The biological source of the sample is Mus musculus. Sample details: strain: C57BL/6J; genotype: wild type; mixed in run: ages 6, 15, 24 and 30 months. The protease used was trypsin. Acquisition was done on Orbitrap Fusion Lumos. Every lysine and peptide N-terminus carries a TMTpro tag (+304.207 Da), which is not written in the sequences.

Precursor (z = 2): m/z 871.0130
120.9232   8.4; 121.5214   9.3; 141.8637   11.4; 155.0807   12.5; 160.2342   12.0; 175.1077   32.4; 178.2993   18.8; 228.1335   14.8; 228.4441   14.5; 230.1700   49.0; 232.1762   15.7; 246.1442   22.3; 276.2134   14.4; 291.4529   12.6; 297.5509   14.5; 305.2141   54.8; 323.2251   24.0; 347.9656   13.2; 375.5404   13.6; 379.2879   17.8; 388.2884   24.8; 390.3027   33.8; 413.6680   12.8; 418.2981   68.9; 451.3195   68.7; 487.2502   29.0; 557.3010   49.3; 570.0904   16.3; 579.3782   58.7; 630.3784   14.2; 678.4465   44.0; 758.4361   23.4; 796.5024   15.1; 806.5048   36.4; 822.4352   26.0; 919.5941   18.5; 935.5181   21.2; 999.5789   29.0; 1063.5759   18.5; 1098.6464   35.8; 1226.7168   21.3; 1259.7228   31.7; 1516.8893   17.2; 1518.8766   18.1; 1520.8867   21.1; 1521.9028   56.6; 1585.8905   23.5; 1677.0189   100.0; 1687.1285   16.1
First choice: LM(ox)EQLQVQK 0.99
PTMs: oxidation on M2
Precursor mass error: +0.8 ppm
Share of listed intensity explained: 44%
Source protein: Protein phosphatase 1 regulatory subunit 3A (Ppp1r3a, Q99MR9)
Taxon: Mus musculus
Neutral mass: 1740.011 Da
Order not shown by the fragments: M2-Q4
Ions assigned: 451.32 [y1 +K] | 579.38 [y2 +Q] | 678.45 [y3 +V] | 806.50 [y4 +Q] | 919.59 [y5 +L] | 418.30 [b1 +L] | 822.44 [b4 +M(ox)EQ] | 935.52 [b5 +L] | 1063.58 [b6 +Q] | 1259.72 [y8-CH4SO] | 630.38 [b3-CH4SO] | 758.44 [b4-CH4SO] | 999.58 [b6-CH4SO] | 1098.65 [b7-CH4SO] | 390.30 [a1] | 305.21 [intact tag]